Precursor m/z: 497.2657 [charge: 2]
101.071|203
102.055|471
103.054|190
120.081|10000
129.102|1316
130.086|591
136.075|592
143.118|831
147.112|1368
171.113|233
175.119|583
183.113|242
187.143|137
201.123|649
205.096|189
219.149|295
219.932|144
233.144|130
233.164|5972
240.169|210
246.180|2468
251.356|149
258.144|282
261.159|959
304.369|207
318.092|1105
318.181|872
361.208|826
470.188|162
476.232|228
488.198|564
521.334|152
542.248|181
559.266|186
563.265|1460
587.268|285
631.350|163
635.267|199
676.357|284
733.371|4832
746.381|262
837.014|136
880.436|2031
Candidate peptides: {"IFGLSDDVK": "99%"}
PTMs: none
Intensity explained: 87%
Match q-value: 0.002
Residues whose order the peaks leave open: none
Labelled peaks: 120.08 (imm(F)) | 233.16 (a2) | 733.37 (y7) | 246.18 (y2) | 880.44 (y8) | 563.27 (y5) | 147.11 (y1) | 129.10 (y1-H2O) | 318.09 (internal-SDD) | 261.16 (b2) | 318.18 (b3) | 143.12 (internal-GL-CO) | 361.21 (y3) | 201.12 (internal-LS) | 130.09 (y1-NH3) | 676.36 (y6) | 258.14 (internal-GLS) | 183.11 (internal-LS-H2O) | 171.11 (internal-GL) | 476.23 (y4) | 205.10 (internal-FG)

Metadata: Sample organism: Prorocentrum donghaiense. Trypsin digestion, Strata-X C18 desalting, high-pH reversed-phase fractionation into 10 fractions, each analysed twice by nano-LC-MS/MS on a Q Exactive HF, data-dependent top-30 acquisition, label-free. Conditions of this sample: material: cells (field phytoplankton); setting: coastal sea, dinoflagellate bloom area; extract: tryptic peptides, high-pH reversed-phase fraction. Cleavage enzyme: trypsin. Spectra were recorded on Q Exactive HF using HCD fragmentation.